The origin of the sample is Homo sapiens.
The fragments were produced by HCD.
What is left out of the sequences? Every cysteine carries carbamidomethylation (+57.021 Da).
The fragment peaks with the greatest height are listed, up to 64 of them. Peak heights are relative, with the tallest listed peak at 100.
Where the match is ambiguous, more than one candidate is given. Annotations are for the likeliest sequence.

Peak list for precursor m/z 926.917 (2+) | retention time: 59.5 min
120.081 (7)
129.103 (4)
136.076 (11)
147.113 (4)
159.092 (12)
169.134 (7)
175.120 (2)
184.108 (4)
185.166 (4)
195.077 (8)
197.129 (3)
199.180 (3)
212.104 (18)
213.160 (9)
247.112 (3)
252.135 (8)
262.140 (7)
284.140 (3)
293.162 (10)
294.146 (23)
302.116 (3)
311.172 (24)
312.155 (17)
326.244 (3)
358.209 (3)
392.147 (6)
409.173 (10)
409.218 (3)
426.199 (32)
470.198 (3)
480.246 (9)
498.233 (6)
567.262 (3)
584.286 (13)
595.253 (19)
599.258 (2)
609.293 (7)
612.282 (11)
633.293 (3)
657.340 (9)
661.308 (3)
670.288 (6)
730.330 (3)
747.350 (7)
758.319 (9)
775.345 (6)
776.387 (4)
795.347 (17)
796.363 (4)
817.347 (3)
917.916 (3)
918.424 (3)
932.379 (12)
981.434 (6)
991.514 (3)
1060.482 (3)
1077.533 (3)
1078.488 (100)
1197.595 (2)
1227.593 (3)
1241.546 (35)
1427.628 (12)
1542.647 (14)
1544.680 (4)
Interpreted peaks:
  147.113 y1
  262.140 y2
  480.246 y4
  609.293 y5
  795.347 y7
  981.434 y8
  1078.488 y9
  1241.546 y10
  1427.628 y11
  1542.647 y12
  212.104 b2
  311.172 b3
  426.199 b4
  612.282 b5
  775.345 b6
  129.103 y1-H2O
  1060.482 y9-H2O
  195.077 b2-NH3
  293.162 b3-H2O
  294.146 b3-NH3
  409.173 b4-NH3
  595.253 b5-NH3
  758.319 b6-NH3
  184.108 a2
  584.286 a5
  747.350 a6
  917.916 p-H2O^2
  169.134 int PV-CO
  197.129 int PV
  284.140 int PW
  302.116 int DW
  312.155 int PVD
  498.233 int PVDW
  670.288 int PWGQ(+0.98)EA
  120.081 imm. F
  136.076 imm. Y
  159.092 imm. W
  918.424 p-H2O^2 isotope
Likeliest peptide: NPVDWYPWGQ(+0.98)EAFDK
Match confidence: confident
Elemental formula: C88H113N19O26; Calculated mass: 1851.8104 Da; Matched intensity: 82%; Protein match: Spermatogenesis-associated protein 20 (SPATA20, Q8TB22); Protein's organism: Homo sapiens; Order not shown by the fragments: N1-P2, G9-Q10, A12-F13